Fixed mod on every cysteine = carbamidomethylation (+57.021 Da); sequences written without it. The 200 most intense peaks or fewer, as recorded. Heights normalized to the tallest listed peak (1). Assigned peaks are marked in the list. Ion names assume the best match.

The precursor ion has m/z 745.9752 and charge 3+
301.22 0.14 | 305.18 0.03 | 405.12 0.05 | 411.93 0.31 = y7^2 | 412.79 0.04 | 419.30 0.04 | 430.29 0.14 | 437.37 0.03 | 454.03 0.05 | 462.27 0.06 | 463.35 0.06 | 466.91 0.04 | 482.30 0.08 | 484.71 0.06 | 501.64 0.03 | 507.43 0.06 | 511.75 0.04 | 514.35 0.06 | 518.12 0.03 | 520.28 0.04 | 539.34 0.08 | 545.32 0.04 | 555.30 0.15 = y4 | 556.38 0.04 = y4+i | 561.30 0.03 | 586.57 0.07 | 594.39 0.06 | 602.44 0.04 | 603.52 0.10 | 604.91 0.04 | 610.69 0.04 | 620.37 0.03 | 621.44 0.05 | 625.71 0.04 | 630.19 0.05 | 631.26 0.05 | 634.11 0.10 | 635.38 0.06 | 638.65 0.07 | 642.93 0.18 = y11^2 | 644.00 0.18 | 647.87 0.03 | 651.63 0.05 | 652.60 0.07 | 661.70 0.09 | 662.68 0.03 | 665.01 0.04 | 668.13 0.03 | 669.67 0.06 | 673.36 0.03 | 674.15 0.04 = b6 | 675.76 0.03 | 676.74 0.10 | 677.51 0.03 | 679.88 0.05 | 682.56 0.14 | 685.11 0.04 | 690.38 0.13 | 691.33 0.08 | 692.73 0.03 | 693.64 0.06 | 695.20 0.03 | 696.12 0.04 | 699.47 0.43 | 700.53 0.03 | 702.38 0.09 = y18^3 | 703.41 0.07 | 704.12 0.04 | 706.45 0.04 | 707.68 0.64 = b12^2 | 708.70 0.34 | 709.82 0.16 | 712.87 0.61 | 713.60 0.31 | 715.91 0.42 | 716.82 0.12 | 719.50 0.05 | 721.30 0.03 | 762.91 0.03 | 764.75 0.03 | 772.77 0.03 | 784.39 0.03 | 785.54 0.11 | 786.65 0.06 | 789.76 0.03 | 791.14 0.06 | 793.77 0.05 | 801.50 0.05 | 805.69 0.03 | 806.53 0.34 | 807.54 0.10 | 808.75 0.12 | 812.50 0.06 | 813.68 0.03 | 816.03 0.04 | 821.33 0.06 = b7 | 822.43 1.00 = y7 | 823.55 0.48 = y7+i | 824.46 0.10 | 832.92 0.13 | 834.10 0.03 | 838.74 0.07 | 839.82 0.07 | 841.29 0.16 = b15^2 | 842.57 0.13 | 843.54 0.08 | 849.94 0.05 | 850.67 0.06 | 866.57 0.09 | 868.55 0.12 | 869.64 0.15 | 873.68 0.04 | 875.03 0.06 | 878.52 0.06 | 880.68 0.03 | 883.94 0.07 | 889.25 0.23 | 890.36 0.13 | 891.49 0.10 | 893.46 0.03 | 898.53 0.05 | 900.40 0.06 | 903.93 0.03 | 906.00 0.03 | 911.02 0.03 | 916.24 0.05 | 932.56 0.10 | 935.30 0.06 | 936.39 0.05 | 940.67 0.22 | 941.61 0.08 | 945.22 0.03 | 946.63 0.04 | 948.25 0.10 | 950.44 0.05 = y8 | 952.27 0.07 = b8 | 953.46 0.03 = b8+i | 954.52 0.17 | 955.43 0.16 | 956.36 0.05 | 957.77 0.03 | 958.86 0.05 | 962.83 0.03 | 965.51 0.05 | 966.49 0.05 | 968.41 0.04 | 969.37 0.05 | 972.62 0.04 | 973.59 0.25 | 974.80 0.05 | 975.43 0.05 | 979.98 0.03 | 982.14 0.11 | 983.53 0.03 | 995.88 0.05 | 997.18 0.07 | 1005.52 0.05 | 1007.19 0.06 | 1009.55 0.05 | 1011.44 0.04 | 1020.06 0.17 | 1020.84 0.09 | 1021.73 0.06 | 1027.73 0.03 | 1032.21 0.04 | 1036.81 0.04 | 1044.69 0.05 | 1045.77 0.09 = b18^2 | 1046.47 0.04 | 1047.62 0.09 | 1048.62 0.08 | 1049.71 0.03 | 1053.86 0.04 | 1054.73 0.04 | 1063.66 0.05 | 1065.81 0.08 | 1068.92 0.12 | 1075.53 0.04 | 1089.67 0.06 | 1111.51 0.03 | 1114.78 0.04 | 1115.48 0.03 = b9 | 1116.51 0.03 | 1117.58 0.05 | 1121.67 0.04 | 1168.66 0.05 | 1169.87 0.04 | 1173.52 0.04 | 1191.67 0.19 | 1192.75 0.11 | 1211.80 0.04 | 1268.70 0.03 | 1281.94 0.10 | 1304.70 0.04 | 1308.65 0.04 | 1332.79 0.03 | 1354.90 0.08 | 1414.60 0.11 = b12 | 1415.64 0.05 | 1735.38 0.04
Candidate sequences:
#1 MHSM[Oxidation]NGFMYGNQPGLTM[Oxidation]CK - 0.65
#2 M[Oxidation]HSMNGFMYGNQPGLTM[Oxidation]CK - 0.20
#3 MHSMNGFM[Oxidation]YGNQPGLTM[Oxidation]CK - 0.10
The doubt is over which residue is modified.
Organism: Homo sapiens

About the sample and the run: The analysed material came from Homo sapiens. Sample details: material: blood plasma, immunodepleted of 14 abundant proteins. For digestion, trypsin was used. Spectra were recorded on LTQ Orbitrap Elite using CID fragmentation. The fragment scans are low resolution (about ±0.5 m/z).